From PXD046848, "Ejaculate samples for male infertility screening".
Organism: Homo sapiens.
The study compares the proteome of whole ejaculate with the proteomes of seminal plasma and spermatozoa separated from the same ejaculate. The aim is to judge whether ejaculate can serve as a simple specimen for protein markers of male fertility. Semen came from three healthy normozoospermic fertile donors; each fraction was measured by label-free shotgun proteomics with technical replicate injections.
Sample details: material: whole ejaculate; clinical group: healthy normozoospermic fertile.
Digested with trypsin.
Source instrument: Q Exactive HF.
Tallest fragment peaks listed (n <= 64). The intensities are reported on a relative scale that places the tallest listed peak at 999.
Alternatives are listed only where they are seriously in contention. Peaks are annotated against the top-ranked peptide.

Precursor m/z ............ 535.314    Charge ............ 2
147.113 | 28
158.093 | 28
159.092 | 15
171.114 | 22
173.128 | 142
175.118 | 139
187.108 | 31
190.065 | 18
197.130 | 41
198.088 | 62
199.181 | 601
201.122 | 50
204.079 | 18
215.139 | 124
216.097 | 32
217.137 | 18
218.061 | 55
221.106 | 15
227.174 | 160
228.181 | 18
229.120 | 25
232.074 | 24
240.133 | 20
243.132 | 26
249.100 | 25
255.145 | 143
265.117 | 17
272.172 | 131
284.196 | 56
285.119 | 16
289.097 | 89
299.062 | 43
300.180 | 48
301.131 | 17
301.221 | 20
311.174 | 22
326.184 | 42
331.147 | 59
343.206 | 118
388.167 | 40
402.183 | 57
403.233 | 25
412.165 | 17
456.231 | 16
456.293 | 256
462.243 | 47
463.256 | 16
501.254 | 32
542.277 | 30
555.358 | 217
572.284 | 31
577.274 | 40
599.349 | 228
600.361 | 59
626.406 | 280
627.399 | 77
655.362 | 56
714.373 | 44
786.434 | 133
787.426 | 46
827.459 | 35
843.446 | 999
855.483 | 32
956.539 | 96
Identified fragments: [(175.118, "y1"), (272.172, "y2"), (343.206, "y3"), (456.293, "y4"), (555.358, "y5"), (626.406, "y6"), (786.434, "y7"), (843.446, "y8"), (956.539, "y9"), (227.174, "b2"), (284.196, "b3"), (158.093, "y1-17"), (255.145, "y2-17"), (326.184, "y3-17"), (199.181, "a2"), (171.114, "int LG"), (190.065, "int GC(+57.02)-28"), (204.079, "int C(+57.02)A-28"), (218.061, "int GC(+57.02)"), (232.074, "int C(+57.02)A"), (289.097, "int GC(+57.02)A"), (388.167, "int GC(+57.02)AV")]
Possible sequences:
- LLGC(+57.02)AVLAPR (confidence 99%)
Formula: C47H84N14O12S
Theoretical neutral mass: 1068.6114 Da
Bond coverage: 9 of 9
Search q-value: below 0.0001
From protein: Carboxypeptidase Z (CPZ, Q66K79)
Protein positions: 99-108
Measured neutral mass: 1068.613 Da
Order not fixed by the main ion series: none